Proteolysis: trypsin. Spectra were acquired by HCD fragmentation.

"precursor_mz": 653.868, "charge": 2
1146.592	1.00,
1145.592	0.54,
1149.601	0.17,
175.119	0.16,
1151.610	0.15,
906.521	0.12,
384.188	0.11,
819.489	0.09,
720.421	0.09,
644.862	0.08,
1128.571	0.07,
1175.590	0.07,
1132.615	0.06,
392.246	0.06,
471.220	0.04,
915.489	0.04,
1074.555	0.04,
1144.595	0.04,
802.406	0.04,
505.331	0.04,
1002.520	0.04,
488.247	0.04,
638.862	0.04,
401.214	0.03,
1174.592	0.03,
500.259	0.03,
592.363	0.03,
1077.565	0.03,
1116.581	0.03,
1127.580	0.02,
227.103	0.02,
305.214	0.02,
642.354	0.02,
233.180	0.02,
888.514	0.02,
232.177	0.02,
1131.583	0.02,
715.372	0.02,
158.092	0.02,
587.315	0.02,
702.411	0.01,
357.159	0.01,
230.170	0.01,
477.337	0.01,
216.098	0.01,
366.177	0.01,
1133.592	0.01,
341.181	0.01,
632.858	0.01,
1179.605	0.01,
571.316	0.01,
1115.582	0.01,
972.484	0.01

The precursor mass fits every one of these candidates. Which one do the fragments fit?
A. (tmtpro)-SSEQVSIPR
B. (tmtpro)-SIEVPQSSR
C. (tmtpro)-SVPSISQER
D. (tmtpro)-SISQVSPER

Option D: (tmtpro)-SISQVSPER.

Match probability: 0.99
What each peak is: y_1 175.119 | b_6 906.521 | y_3-NH3 384.188 | b_5 819.489 | b_4 720.421 | precursor-H2O++ 644.862 | b_8 1132.615 | b_1 392.246 | y_4-NH3 471.220 | y_8 915.489 | y_7 802.406 | b_2 505.331 | y_4 488.247 | y_3 401.214 | b_3 592.363 | whole tag 305.214 | b_6-H2O 888.514 | y_6 715.372 | y_1-NH3 158.092 | y_5 587.315 | b_4-H2O 702.411 | a_2 477.337 | b_8-NH3 1115.582